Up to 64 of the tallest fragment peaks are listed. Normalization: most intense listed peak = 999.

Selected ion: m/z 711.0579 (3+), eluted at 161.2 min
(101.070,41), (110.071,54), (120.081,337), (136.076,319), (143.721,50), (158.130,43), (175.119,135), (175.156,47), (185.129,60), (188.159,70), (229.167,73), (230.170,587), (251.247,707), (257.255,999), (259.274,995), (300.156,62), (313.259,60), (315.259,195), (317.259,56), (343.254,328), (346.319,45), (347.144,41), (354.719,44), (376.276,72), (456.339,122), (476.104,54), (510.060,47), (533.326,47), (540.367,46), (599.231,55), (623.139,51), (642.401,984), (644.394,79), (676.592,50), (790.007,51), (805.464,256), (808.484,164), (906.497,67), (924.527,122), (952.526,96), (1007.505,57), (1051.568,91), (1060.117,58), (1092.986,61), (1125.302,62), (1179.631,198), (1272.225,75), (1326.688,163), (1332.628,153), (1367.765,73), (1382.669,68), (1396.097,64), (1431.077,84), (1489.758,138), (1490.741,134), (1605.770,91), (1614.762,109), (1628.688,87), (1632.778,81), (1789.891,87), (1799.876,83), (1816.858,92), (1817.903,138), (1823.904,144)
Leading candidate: (tmt)-ILADYFQQDFK(tmt)ER - 99%
Matched intensity: 43%
Bond coverage: 8 of 12
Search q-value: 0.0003
What each peak is:
642.401 → b(4)
230.170 → intact tag
120.081 → Imm-F
343.254 → b(1)
136.076 → Imm-Y
805.464 → b(5)
1179.631 → y(7)
315.259 → a(1)
808.484 → y(4)
1326.688 → y(8)
1489.758 → y(9)
175.119 → y(1)
456.339 → b(2)
952.526 → b(6)
1051.568 → y(6)
644.394 → y(3)-NH3
300.156 → LAD internal
101.070 → Imm-Q

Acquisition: Sample organism: Mytilus galloprovincialis. Recorded for this sample: run type: fraction series; material: gills; mixed conditions: control, solvent control (acetone) and TDCPP 10 µg/L at 7 and 28 days; extract: high pH reversed-phase peptide fraction; fraction: fraction 6. Peptides were generated by digestion with trypsin. Instrument: LTQ Orbitrap Elite.